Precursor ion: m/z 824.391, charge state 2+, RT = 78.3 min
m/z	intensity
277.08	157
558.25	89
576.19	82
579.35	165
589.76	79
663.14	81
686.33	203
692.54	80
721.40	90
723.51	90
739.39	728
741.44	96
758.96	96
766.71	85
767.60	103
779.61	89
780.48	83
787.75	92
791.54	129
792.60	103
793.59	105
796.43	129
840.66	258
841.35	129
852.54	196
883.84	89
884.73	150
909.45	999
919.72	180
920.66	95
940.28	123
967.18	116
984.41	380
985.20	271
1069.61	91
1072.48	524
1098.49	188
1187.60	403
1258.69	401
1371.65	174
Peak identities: 579.35 -> y5, 852.54 -> y7 +IC(+57.02), 909.45 -> y8 +G, 1072.48 -> y9 +Y, 1187.60 -> y10 +D, 1258.69 -> y11 +A, 1371.65 -> y12 +I, 686.33 -> y12^2+, 277.08 -> b2 +FE, 576.19 -> b5 +IAD, 796.43 -> b7 +YG, 1069.61 -> b9 +IC(+57.02), 558.25 -> b5-H2O, 1098.49 -> a10, 721.40 -> b6-H2O or y6-H2O, 739.39 -> y6 or b6
Peptide call: FEIADYGIC(+57.02)GDLFK - 0.99
Explained intensity: 60% | Cleavages seen: 7 of 13

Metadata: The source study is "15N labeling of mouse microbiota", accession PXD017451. Stool protein extracted with SDS/urea buffer; day 0 light sample spiked 1:1 into each 15N-labelled sample; in-solution trypsin digestion; LC-MS/MS on LTQ Orbitrap Elite. Conditions of this sample: organism: Mus musculus gut microbiota; material: stool; treatment: 15N-labelled diet; mixture: labelled sample plus unlabelled day 0 reference. Protein cleavage by trypsin. Fragment spectra were generated by CID and measured on LTQ Orbitrap Elite. Fragment masses are of low resolution, good to about 0.5 m/z.